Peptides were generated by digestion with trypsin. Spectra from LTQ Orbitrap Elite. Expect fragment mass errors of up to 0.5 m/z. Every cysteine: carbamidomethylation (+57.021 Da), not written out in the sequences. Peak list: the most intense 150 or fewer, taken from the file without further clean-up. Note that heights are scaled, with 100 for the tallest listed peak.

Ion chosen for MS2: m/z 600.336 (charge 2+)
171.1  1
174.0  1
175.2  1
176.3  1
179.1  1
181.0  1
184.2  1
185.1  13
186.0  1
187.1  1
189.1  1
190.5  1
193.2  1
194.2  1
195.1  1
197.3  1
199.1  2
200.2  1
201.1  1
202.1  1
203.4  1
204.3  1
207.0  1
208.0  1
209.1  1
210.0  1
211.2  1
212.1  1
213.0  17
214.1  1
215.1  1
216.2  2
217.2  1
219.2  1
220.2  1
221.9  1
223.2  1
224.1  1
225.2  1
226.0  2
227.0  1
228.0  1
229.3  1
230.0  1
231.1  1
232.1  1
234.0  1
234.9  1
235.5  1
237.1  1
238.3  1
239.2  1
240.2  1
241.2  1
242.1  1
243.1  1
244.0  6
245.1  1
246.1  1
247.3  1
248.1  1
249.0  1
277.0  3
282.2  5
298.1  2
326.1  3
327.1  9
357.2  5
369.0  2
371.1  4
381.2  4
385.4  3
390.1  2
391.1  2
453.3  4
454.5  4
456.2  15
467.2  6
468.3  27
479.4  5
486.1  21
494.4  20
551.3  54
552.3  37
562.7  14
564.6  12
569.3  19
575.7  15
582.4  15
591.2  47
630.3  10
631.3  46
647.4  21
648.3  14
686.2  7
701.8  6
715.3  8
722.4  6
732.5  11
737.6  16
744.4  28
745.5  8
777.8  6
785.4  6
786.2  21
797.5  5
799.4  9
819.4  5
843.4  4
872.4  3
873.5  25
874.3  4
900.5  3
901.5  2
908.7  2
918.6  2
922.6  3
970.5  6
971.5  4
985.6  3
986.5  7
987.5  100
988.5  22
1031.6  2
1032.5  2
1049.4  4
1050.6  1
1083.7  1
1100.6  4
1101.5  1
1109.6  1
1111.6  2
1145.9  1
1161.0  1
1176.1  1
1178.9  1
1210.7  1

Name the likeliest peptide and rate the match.
VLNELYSVMK(+4.03) [99%]

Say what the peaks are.
  185.1 a2
  213.0 b2
  282.2 y2
  327.1 b3
  381.2 y3
  456.2 b4
  468.3 y4
  494.4 y8(2+)
  551.3 y9(2+) or b5-18
  569.3 b5
  591.2 precursor-18(2+)
  631.3 y5
  715.3 b6-17
  732.5 b6
  744.4 y6
  745.5 y6 isotope
  819.4 b7
  873.5 y7
  874.3 y7 isotope
  900.5 b8-18
  918.6 b8
  970.5 y8-17
  971.5 y8-17 isotope
  987.5 y8
  988.5 y8 isotope
  1049.4 b9
  1100.6 y9
  1101.5 y9 isotope

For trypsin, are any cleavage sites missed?
No site was missed.

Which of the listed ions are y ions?
y2, y3, y4, y5, y6, y7, y8 and y9.